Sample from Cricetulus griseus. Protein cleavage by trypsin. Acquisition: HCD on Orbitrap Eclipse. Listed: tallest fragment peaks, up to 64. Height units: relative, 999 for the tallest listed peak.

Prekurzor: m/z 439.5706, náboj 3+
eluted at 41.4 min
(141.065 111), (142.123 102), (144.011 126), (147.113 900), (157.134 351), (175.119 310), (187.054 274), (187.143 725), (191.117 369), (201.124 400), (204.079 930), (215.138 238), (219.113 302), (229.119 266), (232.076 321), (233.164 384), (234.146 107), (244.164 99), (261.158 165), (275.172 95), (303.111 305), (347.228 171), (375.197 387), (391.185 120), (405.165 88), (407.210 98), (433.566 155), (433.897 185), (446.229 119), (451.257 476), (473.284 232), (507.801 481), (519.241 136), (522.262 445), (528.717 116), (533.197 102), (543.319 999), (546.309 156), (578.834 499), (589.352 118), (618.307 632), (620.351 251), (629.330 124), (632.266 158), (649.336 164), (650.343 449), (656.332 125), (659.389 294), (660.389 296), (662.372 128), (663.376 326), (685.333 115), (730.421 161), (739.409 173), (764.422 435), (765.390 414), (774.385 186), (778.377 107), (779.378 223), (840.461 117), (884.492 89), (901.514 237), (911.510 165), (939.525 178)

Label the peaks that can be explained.
mz,ion
147.113,y(1) +K
347.228,y(3) +TV
901.514,y(8)
451.257,y(8)++
507.801,y(9)++ +L
543.319,y(10)++ +A
578.834,y(11)++ +A
232.076,b(2) +C(cam)A
303.111,b(3) +A
884.492,y(8)-NH3
204.079,a(2)
433.566,precursor-H2O+++
433.897,precursor-NH3+++

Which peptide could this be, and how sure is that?
C(cam)AALSVRPDTVK
Estimated confidence: confident, 99%

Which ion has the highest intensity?
What appears at m/z 543.319 is y(10)++, namely the last 10 residues (ALSVRPDTVK), charge 2+.

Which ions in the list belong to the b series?
b2 and b3.